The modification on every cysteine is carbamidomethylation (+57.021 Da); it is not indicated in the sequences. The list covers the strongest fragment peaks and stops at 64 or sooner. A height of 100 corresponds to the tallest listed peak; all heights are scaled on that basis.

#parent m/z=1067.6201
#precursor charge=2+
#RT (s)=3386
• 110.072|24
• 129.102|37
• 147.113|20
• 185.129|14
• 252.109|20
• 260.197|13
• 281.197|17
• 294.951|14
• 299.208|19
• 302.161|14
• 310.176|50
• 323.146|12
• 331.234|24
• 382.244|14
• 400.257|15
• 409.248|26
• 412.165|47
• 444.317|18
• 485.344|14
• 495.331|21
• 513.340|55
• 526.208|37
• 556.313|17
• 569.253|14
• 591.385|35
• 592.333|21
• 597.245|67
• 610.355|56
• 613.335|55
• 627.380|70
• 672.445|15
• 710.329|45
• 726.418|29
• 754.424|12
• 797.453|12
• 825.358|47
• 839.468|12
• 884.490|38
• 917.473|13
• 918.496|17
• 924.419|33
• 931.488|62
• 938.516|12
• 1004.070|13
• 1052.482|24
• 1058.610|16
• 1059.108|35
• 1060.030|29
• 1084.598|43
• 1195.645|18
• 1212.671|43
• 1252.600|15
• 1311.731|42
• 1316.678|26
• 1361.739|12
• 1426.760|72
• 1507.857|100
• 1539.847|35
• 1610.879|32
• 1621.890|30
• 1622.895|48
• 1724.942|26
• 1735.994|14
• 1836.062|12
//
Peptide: KAVTLNPDNSYIKVFLALK (99%)
Monoisotopic mass: 2133.2198 Da | Cleavages seen: 11 of 18 | Protein: Interferon-induced protein with tetratricopeptide repeats 5 (IFIT5, Q13325) | Observed mass: 2133.226 Da | Order not fixed by the main ion series: K1-V3, P7-D8, N9-I12, K13-V14
Annotated peaks: y(1) 147.11 | y(2) 260.20 | y(3) 331.23 | y(4) 444.32 | y(5) 591.39 | y(13) 1507.86 | y(13)(2+) 754.42 | y(14) 1621.89 | y(16) 1836.06 | b(3) 299.21 | b(4) 400.26 | b(5) 513.34 | b(6) 627.38 | b(8) 839.47 | b(12) 1316.68 | y(1)-H2O 129.10 | b(3)-H2O 281.20 | b(4)-H2O 382.24 | b(5)-H2O 495.33 | b(6)-NH3 610.36 | b(13)-H2O 1426.76 | a(5) 485.34 | precursor-H2O(2+) 1058.61 | precursor-NH3(2+) 1059.11 | y(14) iso1 1622.90

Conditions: The origin of the sample is Homo sapiens. Digestion enzyme: trypsin. Frag. method: HCD.